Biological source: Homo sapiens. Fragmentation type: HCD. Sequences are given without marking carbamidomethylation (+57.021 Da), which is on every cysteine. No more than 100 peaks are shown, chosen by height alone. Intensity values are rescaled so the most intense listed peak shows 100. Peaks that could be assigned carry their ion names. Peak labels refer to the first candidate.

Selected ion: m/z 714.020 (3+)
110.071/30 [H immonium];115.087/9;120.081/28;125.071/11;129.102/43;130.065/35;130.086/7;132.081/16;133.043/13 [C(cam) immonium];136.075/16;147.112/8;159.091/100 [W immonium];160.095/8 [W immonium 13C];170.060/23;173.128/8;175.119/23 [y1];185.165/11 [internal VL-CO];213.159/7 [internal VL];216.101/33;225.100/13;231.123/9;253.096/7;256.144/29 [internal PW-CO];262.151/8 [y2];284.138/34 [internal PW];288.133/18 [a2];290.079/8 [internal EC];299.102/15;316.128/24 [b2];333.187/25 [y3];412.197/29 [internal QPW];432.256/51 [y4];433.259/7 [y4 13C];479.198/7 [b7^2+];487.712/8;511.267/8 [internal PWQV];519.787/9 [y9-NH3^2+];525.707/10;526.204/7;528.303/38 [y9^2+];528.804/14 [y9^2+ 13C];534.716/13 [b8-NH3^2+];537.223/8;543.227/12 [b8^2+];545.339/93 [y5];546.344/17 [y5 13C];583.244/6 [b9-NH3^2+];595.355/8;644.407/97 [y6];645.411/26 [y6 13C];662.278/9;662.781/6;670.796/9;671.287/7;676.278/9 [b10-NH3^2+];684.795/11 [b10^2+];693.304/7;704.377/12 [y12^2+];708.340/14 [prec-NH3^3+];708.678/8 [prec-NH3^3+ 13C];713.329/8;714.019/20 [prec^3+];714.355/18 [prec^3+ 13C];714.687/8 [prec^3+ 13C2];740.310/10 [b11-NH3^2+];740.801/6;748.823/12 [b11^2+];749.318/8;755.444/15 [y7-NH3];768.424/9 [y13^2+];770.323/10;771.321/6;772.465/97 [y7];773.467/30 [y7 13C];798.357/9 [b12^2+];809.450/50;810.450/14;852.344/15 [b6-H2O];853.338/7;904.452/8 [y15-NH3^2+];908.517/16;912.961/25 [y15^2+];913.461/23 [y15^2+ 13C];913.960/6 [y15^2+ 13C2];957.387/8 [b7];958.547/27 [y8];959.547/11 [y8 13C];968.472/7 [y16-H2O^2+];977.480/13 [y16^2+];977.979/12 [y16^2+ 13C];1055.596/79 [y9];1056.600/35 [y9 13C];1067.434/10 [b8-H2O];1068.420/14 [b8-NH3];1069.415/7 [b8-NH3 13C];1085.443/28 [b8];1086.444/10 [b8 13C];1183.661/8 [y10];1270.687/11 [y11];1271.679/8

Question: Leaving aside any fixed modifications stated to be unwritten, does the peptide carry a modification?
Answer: The answer is no.

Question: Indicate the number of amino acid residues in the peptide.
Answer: Peptide length = 17 residues.

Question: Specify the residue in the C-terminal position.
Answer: Arginine [R].

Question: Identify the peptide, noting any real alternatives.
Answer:
#1 WECEKHSQPWQVLVASR	99%